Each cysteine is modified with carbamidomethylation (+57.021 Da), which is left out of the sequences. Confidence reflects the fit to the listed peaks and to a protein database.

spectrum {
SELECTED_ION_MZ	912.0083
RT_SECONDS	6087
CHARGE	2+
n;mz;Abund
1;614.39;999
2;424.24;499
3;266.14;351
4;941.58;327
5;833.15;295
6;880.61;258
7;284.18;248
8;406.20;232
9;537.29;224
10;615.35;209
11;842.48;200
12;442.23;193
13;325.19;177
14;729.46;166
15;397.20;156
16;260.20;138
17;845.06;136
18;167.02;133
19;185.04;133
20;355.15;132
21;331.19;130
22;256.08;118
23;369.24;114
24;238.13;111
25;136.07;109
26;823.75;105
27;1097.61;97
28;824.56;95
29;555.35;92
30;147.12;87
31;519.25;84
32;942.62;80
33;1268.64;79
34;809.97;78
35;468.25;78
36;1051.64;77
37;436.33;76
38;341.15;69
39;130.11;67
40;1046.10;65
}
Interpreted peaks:
ion	m/z
y1 +K	147.12
y2 +L	260.20
y3 +A	331.19
y5 +PW	614.39
y6 +D	729.46
y7 +L	842.48
y8 +V	941.58
y10 +GV	1097.61
y12 +GN	1268.64
y16(2+)	833.15
b3 +GTP	256.08
b5 +SV	442.23
b6 +I	555.35
y1-NH3	130.11
b3-H2O	238.13
b4-H2O	325.19
b5-H2O	424.24
b6-H2O	537.29
y5 13C	615.35
y8 13C	942.62
Best hit: GTPSVIGNGVVLDPWALK
Reliability: near certain
PTMs: none
Chemical formula: C84H135N21O24
Error: +1.7 ppm
Explained intensity: 61%
Bonds covered: 12 of 17
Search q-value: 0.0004
Measured neutral mass: 1822.002 Da
Order not fixed by the main ion series: G1-T2, S4-V5, G7-N8, G9-V10, P14-W15

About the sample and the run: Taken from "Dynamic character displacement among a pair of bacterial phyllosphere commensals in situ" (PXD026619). Species listed for the study: Rhizobium sp. Leaf68 and Sphingomonas sp. Leaf257. The proteins had been digested by trypsin. Data were collected with HCD fragmentation on Orbitrap Fusion. MS2 resolution: low (0.5 m/z tolerance).